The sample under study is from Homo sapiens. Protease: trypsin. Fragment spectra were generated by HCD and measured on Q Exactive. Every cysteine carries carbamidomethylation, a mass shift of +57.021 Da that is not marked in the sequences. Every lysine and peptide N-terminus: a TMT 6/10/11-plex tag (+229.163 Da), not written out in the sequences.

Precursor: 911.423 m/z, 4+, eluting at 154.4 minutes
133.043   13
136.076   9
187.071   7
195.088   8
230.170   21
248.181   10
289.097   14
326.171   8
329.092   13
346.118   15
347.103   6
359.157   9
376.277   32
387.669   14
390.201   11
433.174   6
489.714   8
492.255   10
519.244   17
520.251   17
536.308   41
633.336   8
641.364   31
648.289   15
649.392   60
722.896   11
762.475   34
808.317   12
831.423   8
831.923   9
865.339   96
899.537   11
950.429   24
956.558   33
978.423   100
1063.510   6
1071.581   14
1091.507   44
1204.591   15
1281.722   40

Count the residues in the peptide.
Its length is 27 residues.

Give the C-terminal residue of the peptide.
Residue: lysine (K).

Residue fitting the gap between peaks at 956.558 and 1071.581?
The difference is 115.023, which corresponds to aspartate (D), residue mass 115.027.

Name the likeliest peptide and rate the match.
1. CEECGLLLSSEGECQGCYPLDGHILCK, very high

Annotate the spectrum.
376.277 is y1 +K, 536.308 is y2 +C, 649.392 is y3 +L, 762.475 is y4 +I, 899.537 is y5 +H, 956.558 is y6 +G, 1071.581 is y7 +D, 1281.722 is y9 +PL, 641.364 is y9++, 722.896 is y10++ +Y, 831.423 is y12++ +GC, 390.201 is b1 +C, 519.244 is b2 +E, 648.289 is b3 +E, 808.317 is b4 +C, 865.339 is b5 +G, 978.423 is b6 +L, 1091.507 is b7 +L, 1204.591 is b8 +L, 950.429 is a6, 1063.510 is a7, 187.071 is int EG, 195.088 is int GH, 289.097 is int CQ, 326.171 is int PLD, 329.092 is int ECG-H2O, 346.118 is int CQG, 347.103 is int ECG, 520.251 is int PLDGH, 633.336 is int PLDGHI, 133.043 is C(cam) immonium, 136.076 is Y immonium, 230.170 is whole tag, 831.923 is y12++ 13C

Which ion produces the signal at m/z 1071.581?
m/z 1071.581 = y7; the last 7 residues (DGHILCK), charge 1+.

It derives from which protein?
Thyroid receptor-interacting protein 6 (TRIP6, Q15654), residues 432 to 458.

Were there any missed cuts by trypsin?
None were missed.

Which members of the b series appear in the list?
b1, b2, b3, b4, b5, b6, b7 and b8.